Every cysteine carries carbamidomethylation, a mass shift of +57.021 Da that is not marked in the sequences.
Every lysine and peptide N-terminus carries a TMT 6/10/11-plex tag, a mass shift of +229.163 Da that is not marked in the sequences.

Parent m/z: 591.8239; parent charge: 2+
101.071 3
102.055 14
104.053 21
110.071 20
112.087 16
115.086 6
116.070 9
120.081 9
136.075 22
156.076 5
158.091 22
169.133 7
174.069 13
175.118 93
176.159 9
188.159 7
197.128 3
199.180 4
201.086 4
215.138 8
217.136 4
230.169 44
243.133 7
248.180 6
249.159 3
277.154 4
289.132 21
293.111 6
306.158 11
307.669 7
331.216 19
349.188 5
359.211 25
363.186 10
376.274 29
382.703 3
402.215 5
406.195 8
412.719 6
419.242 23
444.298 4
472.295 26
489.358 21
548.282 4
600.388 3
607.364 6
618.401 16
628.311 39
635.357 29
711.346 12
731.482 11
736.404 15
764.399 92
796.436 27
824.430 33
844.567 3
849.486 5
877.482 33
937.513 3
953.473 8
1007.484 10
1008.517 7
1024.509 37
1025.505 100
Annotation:
* 175.118 = y1 +R
* 306.158 = y2 +M
* 419.242 = y3 +I
* 548.282 = y4 +E
* 711.346 = y5 +Y
* 824.430 = y6 +L
* 412.719 = y6++
* 359.211 = b1 +E
* 472.295 = b2 +L
* 635.357 = b3 +Y
* 764.399 = b4 +E
* 877.482 = b5 +I
* 1008.517 = b6 +M
* 158.091 = y1-NH3
* 289.132 = y2-NH3
* 402.215 = y3-NH3
* 331.216 = a1
* 444.298 = a2
* 607.364 = a3
* 736.404 = a4
* 849.486 = a5
* 215.138 = internal EI-CO
* 243.133 = internal EI
* 249.159 = internal LY-CO
* 277.154 = internal LY
* 293.111 = internal YE
* 406.195 = internal LYE
* 102.055 = imm(E)
* 104.053 = imm(M)
* 112.087 = imm(R-NH3)
* 136.075 = imm(Y)
* 230.169 = intact tag
Potential peptides:
  ELYEIMR: very strong
Mods: only the fixed ones
Monoisotopic mass: 1181.6317 Da
Cleavages seen: 6 of 6
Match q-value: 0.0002
Organism: Nematostella vectensis
Order not fixed by the main ion series: none

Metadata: organism=Nematostella vectensis. Sample details: material: decellularized mesoglea (extracellular matrix). The proteins had been digested by trypsin. The instrument was Q Exactive.